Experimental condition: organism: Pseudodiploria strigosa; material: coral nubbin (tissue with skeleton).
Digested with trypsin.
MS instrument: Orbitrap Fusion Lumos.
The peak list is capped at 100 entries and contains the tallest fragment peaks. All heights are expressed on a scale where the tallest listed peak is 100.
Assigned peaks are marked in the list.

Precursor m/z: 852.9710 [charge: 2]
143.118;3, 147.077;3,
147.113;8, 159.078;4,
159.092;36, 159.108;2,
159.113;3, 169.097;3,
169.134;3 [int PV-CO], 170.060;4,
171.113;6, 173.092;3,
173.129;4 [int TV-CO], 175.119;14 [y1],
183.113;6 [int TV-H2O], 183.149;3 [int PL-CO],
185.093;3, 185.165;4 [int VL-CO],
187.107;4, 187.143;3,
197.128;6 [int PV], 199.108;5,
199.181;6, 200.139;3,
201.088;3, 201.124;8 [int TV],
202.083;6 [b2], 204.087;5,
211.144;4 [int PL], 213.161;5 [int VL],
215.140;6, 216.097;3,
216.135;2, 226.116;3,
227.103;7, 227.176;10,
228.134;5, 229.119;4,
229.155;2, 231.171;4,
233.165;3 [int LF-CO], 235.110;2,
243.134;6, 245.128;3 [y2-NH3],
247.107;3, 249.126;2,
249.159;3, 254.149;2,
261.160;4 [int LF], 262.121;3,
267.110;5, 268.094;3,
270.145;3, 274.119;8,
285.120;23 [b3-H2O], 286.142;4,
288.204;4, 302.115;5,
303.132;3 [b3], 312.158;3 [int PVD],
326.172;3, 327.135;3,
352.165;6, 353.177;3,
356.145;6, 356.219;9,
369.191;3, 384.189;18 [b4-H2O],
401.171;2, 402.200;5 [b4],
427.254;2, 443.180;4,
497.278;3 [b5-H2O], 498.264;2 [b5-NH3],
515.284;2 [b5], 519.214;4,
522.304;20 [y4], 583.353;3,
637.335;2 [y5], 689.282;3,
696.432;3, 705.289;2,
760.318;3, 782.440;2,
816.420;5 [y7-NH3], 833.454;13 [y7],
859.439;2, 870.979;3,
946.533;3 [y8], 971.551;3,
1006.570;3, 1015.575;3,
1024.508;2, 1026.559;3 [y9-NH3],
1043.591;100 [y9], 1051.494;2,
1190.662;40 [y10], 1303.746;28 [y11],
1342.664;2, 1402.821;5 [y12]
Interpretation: NSTVLFPLPVDFLSR - 99%
PTMs: none | Monoisotopic mass: 1703.9247 Da | Explained intensity: 55% | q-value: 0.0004 | Measured neutral mass: 1703.927 Da | Order taken from the database: N1-S2, P9-V10, F12-S14